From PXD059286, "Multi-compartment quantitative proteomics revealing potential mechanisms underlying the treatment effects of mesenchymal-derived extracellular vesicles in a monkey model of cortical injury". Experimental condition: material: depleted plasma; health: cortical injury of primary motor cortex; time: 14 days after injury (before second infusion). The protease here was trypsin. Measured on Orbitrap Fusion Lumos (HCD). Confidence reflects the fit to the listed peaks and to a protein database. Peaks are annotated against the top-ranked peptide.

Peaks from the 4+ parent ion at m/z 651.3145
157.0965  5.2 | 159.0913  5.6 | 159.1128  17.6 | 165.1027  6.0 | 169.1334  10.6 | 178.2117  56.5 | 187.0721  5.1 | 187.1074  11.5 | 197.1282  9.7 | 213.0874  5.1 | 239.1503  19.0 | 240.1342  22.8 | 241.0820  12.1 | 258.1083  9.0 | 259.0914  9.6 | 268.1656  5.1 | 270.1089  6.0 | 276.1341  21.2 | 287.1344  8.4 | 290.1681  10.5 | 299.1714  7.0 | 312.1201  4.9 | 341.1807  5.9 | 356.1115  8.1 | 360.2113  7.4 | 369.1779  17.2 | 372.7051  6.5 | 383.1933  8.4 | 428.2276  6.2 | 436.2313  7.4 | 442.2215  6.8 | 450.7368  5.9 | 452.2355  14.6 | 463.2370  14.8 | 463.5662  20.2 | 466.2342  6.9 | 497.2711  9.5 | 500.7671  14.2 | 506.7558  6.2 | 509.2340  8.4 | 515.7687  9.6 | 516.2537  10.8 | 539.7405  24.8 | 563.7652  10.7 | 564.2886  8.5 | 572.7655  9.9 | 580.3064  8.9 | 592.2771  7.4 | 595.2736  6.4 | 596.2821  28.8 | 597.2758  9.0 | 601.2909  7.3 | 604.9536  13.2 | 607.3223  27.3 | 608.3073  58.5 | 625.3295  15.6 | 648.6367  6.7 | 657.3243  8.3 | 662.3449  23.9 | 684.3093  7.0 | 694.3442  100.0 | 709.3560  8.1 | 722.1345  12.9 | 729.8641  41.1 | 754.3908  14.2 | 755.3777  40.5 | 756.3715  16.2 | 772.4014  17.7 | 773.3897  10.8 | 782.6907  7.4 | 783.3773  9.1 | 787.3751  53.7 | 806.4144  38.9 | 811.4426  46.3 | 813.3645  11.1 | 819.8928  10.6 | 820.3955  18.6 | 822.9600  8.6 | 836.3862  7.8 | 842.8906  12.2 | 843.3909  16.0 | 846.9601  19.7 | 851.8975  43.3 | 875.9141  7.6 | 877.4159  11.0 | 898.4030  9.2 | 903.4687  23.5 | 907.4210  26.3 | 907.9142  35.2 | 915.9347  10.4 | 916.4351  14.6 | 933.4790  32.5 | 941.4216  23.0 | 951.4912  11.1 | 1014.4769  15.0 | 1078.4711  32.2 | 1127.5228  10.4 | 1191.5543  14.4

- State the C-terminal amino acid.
  Arginine, i.e. R.

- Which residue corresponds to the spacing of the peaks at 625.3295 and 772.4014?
  The step is 147.0719; phenylalanine (F) has residue mass 147.0684 and matches it.

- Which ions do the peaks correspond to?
  157.0965: int GV | 169.1334: int PV-28 | 187.0721: int DA | 197.1282: int PV | 213.0874: int PD | 239.1503: b2-18 | 240.1342: b2-17 | 258.1083: int QE | 268.1656: int APV | 270.1089: int PDG | 276.1341: int FQ | 341.1807: int KPD | 369.1779: int PDGV | 383.1933: int DAPV | 436.2313: y4 | 442.2215: b8-17^2+ | 450.7368: b8^2+ | 463.2370: y12^3+ | 509.2340: b5-17 | 539.7405: y9^2+ | 563.7652: b10-18^2+ | 572.7655: b10^2+ | 596.2821: y10^2+ | 607.3223: b6-18 | 608.3073: b6-17 | 625.3295: b6 | 662.3449: y12-64^2+ | 684.3093: y6 | 694.3442: y12^2+ | 729.8641: y13^2+ | 754.3908: b7-18 | 755.3777: b7-17 | 772.4014: b7 | 782.6907: y21^3+ | 787.3751: y14^2+ | 813.3645: y7 | 819.8928: y15-64^2+ | 820.3955: y15-64^2+ isotope | 842.8906: y15-18^2+ | 843.3909: y15-17^2+ | 851.8975: y15^2+ | 877.4159: y8-64 | 907.4210: y16-17^2+ | 915.9347: y16^2+ | 916.4351: y16^2+ isotope | 941.4216: y8 | 1014.4769: y9-64 | 1078.4711: y9 | 1127.5228: b10-17 | 1191.5543: y10

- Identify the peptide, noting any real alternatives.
  QKPDGVFQEDAPVIHQEM(ox)TGGFR (confidence 99%)